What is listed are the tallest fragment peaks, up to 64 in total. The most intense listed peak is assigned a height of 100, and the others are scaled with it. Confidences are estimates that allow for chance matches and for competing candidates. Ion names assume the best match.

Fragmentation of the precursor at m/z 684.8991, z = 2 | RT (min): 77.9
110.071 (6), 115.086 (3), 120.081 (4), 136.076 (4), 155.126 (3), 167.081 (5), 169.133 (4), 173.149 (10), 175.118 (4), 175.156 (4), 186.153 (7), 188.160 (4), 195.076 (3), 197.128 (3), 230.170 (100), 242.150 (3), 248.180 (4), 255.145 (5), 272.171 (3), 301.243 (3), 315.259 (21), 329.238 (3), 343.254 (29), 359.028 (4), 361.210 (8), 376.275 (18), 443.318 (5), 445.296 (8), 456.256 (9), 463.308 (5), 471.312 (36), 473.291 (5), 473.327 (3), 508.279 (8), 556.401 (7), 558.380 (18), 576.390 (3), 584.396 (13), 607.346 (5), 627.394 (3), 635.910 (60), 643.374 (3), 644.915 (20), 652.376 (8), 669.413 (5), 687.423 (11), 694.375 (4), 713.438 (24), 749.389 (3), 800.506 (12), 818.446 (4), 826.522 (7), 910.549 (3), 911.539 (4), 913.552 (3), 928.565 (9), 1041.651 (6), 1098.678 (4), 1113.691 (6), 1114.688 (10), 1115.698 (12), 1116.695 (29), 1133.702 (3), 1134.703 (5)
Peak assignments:
ion	m/z
y1	376.275
b1	343.254
b2	471.312
b3	584.396
b4	713.438
b5	826.522
y2-H3PO4	445.296
y3-H3PO4	558.380
y4-H3PO4	687.423
y5-H3PO4	800.506
y6-H3PO4	928.565
a1	315.259
a2	443.318
a3	556.401
parent-H3PO4 2+	635.910
internal-QL	242.150
tag ion	230.170
Proposed peptide: [TMT6plex]-LQLELS[Phospho]K[TMT6plex] (prob. 0.99)
Mods: a TMT 6/10/11-plex tag on the N-terminus, phosphorylation on S6 and a TMT 6/10/11-plex tag on K7 | Chemical formula: C53[13C]8H108N11[15N]2O19P | Precursor error: +0.4 ppm | Intensity explained: 59% | Cleavages seen: 6 of 6 | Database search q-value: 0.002 | Measured neutral mass: 1367.784 Da

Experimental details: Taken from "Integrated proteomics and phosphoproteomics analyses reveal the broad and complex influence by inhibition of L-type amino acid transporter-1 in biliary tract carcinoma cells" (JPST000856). Material from Homo sapiens was analysed. Peptides were produced with trypsin as the protease. These spectra were measured on Q Exactive.